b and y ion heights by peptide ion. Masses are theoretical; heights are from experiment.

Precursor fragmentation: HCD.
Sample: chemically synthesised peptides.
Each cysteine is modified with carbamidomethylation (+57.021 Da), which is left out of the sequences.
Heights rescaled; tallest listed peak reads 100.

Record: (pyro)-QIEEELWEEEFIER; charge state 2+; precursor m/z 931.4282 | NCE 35
- 1137.521:100.0 y8
- 951.442:68.0 y7
- 483.209:43.0 b4
- 354.166:36.0 b3
- 1250.605:34.0 y9
- 822.399:33.0 y6
- 612.251:31.0 b5
- 564.314:28.0 y4
- 175.119:21.0 y1
- 417.246:21.0 y3
- 225.123:20.0 b2
- 693.357:19.0 y5
- 304.162:18.0 y2
- 911.415:12.0 b7
- 1379.648:10.0 y10
- 725.335:8.0 b6

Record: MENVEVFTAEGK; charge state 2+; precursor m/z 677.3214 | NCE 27
- 880.441:100.0 y8
- 375.133:61.0 b3
- 261.090:59.0 b2
- 1093.552:55.0 y10
- 652.330:47.0 y6
- 751.398:45.0 y7
- 979.509:25.0 y9
- 505.262:19.0 y5
- 474.202:18.0 b4
- 204.134:14.0 y2
- 404.214:12.0 y4
- 1222.595:10.0 y11
- 333.177:9.0 y3
- 603.244:9.0 b5
- 702.313:4.0 b6
- 147.113:2.0 y1
- 547.280:2.0 y10++
- 611.801:1.0 y11++
- 849.381:1.0 b7

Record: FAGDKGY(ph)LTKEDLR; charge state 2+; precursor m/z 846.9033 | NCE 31
- 288.203:100.0 y2
- 651.826:52.0 y10++
- 1174.550:45.0 y9
- 737.851:43.0 y12++
- 1405.604:34.0 b12
- 175.119:19.0 y1
- 773.369:19.0 y13++
- 874.499:16.0 y7
- 761.415:15.0 y6
- 391.161:10.0 b4
- 660.367:10.0 y5
- 403.230:6.0 y3
- 519.256:6.0 b5
- 219.113:5.0 b2
- 532.273:5.0 y4
- 819.307:5.0 b7
- 1117.529:5.0 y8
- 709.340:4.0 y11++
- 932.391:4.0 b8
- 1161.534:4.0 b10
- 576.278:3.0 b6
- 1302.645:3.0 y10

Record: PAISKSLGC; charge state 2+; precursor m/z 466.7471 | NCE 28
- 764.397:100.0 y7
- 169.097:85.0 b2
- 835.434:80.0 y8
- 651.313:69.0 y6
- 179.048:25.0 y1
- 236.070:24.0 y2
- 282.181:14.0 b3
- 564.281:13.0 y5
- 754.446:10.0 b8
- 369.213:5.0 b4
- 436.186:5.0 y4
- 697.424:4.0 b7
- 497.308:3.0 b5
- 584.340:3.0 b6
- 349.154:2.0 y3
- 382.702:2.0 y7++

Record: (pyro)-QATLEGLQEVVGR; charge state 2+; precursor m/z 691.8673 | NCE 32
- 857.484:100.0 y8
- 687.378:39.0 y6
- 986.527:39.0 y9
- 232.140:38.0 y2
- 331.209:26.0 y3
- 397.208:24.0 b4
- 559.320:21.0 y5
- 583.272:17.0 b6
- 430.277:15.0 y4
- 800.462:12.0 y7
- 284.124:11.0 b3
- 526.251:9.0 b5
- 175.119:8.0 y1
- 953.457:6.0 b9
- 696.356:4.0 b7
- 824.415:2.0 b8
- 1099.611:2.0 y10
- 183.076:1.0 b2
- 550.309:1.0 y10++

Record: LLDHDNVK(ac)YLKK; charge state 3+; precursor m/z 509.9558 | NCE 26
- 651.346:100.0 y10++
- 707.888:55.0 y11++
- 593.833:22.0 y9++
- 551.355:20.0 y4
- 721.461:15.0 y5
- 227.175:9.0 b2
- 807.400:8.0 b7
- 147.113:6.0 y1
- 275.208:5.0 y2
- 361.234:5.0 y5++
- 388.292:4.0 y3
- 1049.599:4.0 y8
- 1140.568:4.0 b9
- 410.768:3.0 y6++
- 489.256:3.0 b8++
- 525.303:3.0 y8++
- 934.572:3.0 y7
- 977.505:3.0 b8
- 276.181:2.0 y4++
- 342.202:2.0 b3
- 467.790:2.0 y7++
- 1253.652:2.0 b10
- 354.669:1.0 b6++

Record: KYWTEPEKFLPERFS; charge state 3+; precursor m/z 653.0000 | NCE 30
- 635.315:100.0 y5
- 914.949:31.0 y14++
- 748.399:29.0 y6
- 833.417:29.0 y13++
- 895.467:29.0 y7
- 625.332:27.0 y10++
- 708.335:16.0 b5
- 934.430:12.0 b7
- 740.378:10.0 y12++
- 318.161:9.0 y5++
- 605.301:8.0 b9++
- 1249.658:8.0 y10
- 661.843:7.0 b10++
- 1023.562:6.0 y8
- 292.166:5.0 b2
- 1062.526:5.0 b8
- 409.219:4.0 y3
- 478.245:4.0 b3
- 512.285:4.0 y8++
- 579.293:3.0 b4
- 106.050:2.0 y1
- 538.262:2.0 y4
- 374.703:1.0 y6++

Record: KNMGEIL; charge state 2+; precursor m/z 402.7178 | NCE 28
- 132.102:100.0 y1
- 560.250:70.0 b5
- 673.334:56.0 b6
- 245.186:16.0 y2
- 431.207:8.0 b4
- 374.186:6.0 b3
- 243.145:5.0 b2
- 280.628:2.0 b5++

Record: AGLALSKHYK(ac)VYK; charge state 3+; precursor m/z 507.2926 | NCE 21
- 639.864:100.0 y10++
- 604.345:44.0 y9++
- 724.917:36.0 y12++
- 696.406:30.0 y11++
- 547.803:22.0 y8++
- 242.150:13.0 b3
- 687.382:9.0 b12++
- 742.413:7.0 y5
- 313.187:6.0 b4
- 389.732:6.0 b8++
- 605.851:6.0 b11++
- 129.066:4.0 b2
- 371.710:4.0 y5++
- 471.264:4.0 b9++
- 504.287:4.0 y7++
- 147.113:2.0 y1
- 426.271:2.0 b5
- 440.240:2.0 y6++
- 579.350:2.0 y4
- 879.472:2.0 y6